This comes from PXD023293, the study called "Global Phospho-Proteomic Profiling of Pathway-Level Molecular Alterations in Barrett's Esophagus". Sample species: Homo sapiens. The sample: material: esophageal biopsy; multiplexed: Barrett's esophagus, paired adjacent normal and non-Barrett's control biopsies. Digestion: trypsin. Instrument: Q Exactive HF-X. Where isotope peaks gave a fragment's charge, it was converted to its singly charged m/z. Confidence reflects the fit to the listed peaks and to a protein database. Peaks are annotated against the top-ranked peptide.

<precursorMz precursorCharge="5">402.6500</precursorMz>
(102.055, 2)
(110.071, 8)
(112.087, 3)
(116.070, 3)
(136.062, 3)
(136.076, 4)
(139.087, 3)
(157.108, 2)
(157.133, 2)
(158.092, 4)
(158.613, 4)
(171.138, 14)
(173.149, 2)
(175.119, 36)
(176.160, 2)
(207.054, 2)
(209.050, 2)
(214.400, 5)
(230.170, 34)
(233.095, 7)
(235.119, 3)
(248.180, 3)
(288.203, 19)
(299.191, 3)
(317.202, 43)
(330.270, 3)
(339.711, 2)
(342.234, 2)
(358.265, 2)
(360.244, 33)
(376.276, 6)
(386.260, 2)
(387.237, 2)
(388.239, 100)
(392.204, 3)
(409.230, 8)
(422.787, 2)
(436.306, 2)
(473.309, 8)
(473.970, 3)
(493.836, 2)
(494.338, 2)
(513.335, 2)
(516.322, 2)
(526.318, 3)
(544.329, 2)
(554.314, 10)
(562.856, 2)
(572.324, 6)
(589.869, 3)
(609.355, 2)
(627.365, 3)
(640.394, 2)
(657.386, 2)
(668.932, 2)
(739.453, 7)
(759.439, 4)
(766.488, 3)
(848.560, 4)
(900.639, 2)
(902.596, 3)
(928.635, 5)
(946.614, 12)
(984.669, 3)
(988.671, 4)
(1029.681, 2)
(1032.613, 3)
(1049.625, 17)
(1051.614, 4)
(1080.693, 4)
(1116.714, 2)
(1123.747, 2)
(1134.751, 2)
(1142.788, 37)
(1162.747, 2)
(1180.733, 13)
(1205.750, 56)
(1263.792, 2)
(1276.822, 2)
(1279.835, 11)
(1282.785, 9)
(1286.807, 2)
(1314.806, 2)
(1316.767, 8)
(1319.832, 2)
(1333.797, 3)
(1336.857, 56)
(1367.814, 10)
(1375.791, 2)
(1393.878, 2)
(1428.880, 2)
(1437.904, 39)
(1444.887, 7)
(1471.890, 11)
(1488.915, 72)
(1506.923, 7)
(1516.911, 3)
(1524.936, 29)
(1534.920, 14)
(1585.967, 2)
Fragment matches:
110.071	imm H
112.087	imm R-NH3
157.108	y1-H2O
158.092	y1-NH3
175.119	y1
230.170	tag ion
235.119	PH internal
317.202	b1
360.244	a2
388.239	b2
392.204	y3-NH3
409.230	y3
544.329	a4
554.314	b4-H2O
572.324	b4
668.932	y8++
766.488	y4
1123.747	y5
1279.835	y7
1319.832	y8-NH3
1336.857	y8
1437.904	y9
1506.923	y10-H2O
1524.936	y10
Leading candidate: (tmt)-SAPSTGGVK(tmt)K(tmt)PHR
Certainty: 99%
Modified residues: a TMT 6/10/11-plex tag on the N-terminus, a TMT 6/10/11-plex tag on K9 and a TMT 6/10/11-plex tag on K10 | Molecular formula: C80[13C]12H156N23[15N]3O23 | Monoisotopic mass: 2008.2150 Da | Mass error: -0.7 ppm | Bonds covered: 10 of 12 | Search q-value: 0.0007 | Taxon: Homo sapiens | Observed mass: 2008.214 Da